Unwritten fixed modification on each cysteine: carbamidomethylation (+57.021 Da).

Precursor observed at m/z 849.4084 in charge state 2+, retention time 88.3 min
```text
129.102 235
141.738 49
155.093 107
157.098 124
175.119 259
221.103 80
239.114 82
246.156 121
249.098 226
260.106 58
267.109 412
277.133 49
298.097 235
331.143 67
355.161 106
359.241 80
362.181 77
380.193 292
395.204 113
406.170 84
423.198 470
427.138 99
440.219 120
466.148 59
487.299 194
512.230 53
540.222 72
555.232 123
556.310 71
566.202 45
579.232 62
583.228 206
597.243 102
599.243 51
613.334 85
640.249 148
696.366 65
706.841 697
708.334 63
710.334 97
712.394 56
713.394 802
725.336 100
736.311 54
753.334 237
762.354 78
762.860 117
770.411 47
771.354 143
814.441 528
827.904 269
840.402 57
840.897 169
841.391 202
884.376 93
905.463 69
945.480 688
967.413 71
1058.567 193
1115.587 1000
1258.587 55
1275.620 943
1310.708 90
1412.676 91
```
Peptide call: (carb)-IEHCGLMTPEQIAR (highly likely)
PTMs: carbamylation on the N-terminus | Formula: C70H116N22O23S2 | Theoretical neutral mass: 1696.8025 Da | Backbone bonds with an ion: 12 of 13 | Measured neutral mass: 1696.802 Da | Residues whose order the peaks leave open: P9-E10
Ion assignments:
- 1115.587: y10
- 1275.620: y11
- 713.394: y6
- 706.841: y12(2+)
- 945.480: y8
- 814.441: y7
- 423.198: b3
- 267.109: EH internal
- 175.119: y1
- 753.334: b6
- 129.102: a1
- 298.097: HC internal
- 249.098: EH-H2O internal
- 583.228: b4
- 841.391: prec-NH3(2+) isotope
- 487.299: y4
- 1058.567: y9
- 840.897: prec-NH3(2+)
- 640.249: b5
- 157.098: b1
- 555.232: a4
- 246.156: y2
- 762.860: b13(2+) isotope
- 395.204: a3
- 355.161: PEQ internal
- 725.336: a6
- 427.138: EHC internal
- 884.376: b7
- 1412.676: y12
- 239.114: EH-CO internal
- 359.241: y3
- 762.354: b13(2+)
- 967.413: b8-H2O
- 331.143: CGL internal
- 696.366: y6-NH3
- 840.402: prec-H2O(2+)
- 1258.587: y11-NH3

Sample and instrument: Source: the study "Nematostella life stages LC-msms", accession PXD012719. Organism(s): Nematostella vectensis. The protease used was trypsin. Acquisition: HCD on Q Exactive.